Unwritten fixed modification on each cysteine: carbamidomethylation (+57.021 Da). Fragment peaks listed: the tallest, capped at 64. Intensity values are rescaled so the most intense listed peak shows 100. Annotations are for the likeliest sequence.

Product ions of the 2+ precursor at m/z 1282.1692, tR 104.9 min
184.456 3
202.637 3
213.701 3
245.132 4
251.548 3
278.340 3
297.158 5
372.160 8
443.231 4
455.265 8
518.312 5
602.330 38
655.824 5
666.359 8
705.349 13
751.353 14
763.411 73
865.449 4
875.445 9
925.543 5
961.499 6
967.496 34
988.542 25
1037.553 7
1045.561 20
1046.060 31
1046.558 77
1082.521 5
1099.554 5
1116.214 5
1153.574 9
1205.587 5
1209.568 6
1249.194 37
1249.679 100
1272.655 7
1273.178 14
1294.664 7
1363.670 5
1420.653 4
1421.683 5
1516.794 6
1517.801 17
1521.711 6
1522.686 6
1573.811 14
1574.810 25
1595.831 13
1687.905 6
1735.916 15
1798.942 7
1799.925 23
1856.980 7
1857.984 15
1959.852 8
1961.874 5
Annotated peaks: 455.265 y5+, 666.359 y8+ +PGG, 763.411 y9+ +P, 967.496 y11+ +GF, 1082.521 y12+ +N(deam), 1153.574 y13+ +A, 1517.801 y17+, 1574.810 y18+ +G, 1687.905 y19+ +L, 1857.984 y21+ +GL, 1046.558 y23++ +PH, 1046.060 b22-H2O++, 1273.178 p-H2O++, 518.312 PHGLL internal
Peptide: QMLVPHGLLGPGPIAN(deam)GFPPGGPGGPK
Chance of being right: 0.90
Mods: deamidation on N16; Chemical formula: C118H183N31O31S; Calculated monoisotopic mass: 2562.3417 Da; Cleavages seen: 11 of 26; Protein match: Serine/threonine-protein phosphatase 1 regulatory subunit 10 (PPP1R10, Q96QC0); Residues: 612-638; Species: Homo sapiens; Residues the ladder does not order: Q1-V4, P5-H6, G7-L8, P11-I14, G17-F18, P20-G22, P23-K27

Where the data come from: Species: Homo sapiens. Experimental condition: strain: U2OS; treatment: hydroxyurea; time: 2 h; extract: His10-SUMO-2 conjugate purification (denaturing). Digestion was done with trypsin. Ions fragmented via HCD.